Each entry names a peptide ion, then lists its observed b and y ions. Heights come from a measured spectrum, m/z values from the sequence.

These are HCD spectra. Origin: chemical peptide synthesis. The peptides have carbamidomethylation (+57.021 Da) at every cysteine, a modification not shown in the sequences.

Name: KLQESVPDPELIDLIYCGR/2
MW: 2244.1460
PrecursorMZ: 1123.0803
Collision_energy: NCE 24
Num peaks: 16
175.119 5 y1
370.245 5 b3
499.287 5 b4
555.234 6 y4
586.320 5 b5
685.388 71 b6
781.403 11 y6
896.429 4 y7
897.468 56 b8
1002.491 7 y17 2+
1059.033 5 y18 2+
1122.598 327 y9
1123.563 999 b10
1348.693 28 y11
1349.731 9 b12
1560.773 16 y13

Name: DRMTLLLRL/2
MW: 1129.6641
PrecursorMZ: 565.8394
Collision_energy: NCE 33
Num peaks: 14
132.102 38 y1
272.135 51 b2
288.203 21 y2
401.287 36 y3
500.292 186 b8 2+
504.223 24 b4
508.326 999 y8 2+
514.371 80 y4
617.308 82 b5
627.455 84 y5
728.503 123 y6
730.392 192 b6
843.476 126 b7
859.543 191 y7

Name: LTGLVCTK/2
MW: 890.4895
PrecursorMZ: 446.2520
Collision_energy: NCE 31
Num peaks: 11
147.113 86 y1
215.139 282 b2
248.160 76 y2
272.160 69 b3
310.675 14 y5 2+
389.710 45 y7 2+
408.191 325 y3
507.260 297 y4
620.344 89 y5
677.365 999 y6
778.413 513 y7

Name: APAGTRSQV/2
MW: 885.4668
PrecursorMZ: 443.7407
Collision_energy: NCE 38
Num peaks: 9
118.086 173 y1
169.097 222 b2
240.134 35 b3
408.222 83 y8 2+
489.278 23 y4
590.326 50 y5
647.347 466 y6
718.384 999 y7
815.437 81 y8

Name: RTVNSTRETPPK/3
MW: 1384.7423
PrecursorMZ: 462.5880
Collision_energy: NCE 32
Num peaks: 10
147.113 21 y1
244.166 70 y2
341.218 68 y3
357.224 34 b3
408.228 30 b7 2+
471.267 26 b4
472.749 140 b8 2+
515.270 44 y9 2+
523.273 999 b9 2+
571.799 17 b10 2+

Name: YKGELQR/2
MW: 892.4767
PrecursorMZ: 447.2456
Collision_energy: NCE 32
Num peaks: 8
175.119 102 y1
292.166 60 b2
303.178 12 y2
365.714 183 y6 2+
416.262 78 y3
545.304 54 y4
602.326 999 y5
730.421 93 y6

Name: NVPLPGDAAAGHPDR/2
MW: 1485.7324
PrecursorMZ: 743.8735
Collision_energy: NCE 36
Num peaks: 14
175.119 545 y1
214.119 215 b2
311.171 209 b3
387.199 225 y3
532.249 637 y11 2+
581.279 179 y5
652.316 272 y6
723.353 173 y7
794.390 305 y8
909.417 125 y9
966.439 119 y10
1063.492 999 y11
1176.576 119 y12
1273.628 402 y13

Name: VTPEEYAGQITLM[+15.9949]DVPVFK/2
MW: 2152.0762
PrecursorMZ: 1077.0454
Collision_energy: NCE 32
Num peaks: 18
147.113 74 y1
201.123 67 b2
294.181 287 y2
393.250 35 y3
490.302 999 y4
556.261 54 b5
589.371 192 y5
704.398 64 y6
851.433 96 y7
964.517 63 y8
976.987 105 y17 2+
1065.565 238 y9
1088.526 46 b10
1306.708 82 y11
1363.729 264 y12
1434.766 172 y13
1597.829 89 y14
1726.872 37 y15

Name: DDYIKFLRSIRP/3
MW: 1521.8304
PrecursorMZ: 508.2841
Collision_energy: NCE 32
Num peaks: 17
116.071 23 y1
231.061 126 b2
272.172 5 y2
314.698 13 y5 2+
371.240 34 y6 2+
385.256 5 y3
394.124 106 b3
444.774 269 y7 2+
472.288 31 y4
507.209 6 b4
508.822 999 y8 2+
526.282 8 b8 2+
565.364 776 y9 2+
569.798 2 b9 2+
646.896 461 y10 2+
704.409 56 y11 2+
782.372 2 b6

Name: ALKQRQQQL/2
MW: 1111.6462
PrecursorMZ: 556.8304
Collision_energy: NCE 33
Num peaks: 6
185.128 411 b2
464.770 999 y7 2+
491.283 657 b8 2+
672.379 461 y5
800.437 949 y6
928.532 845 y7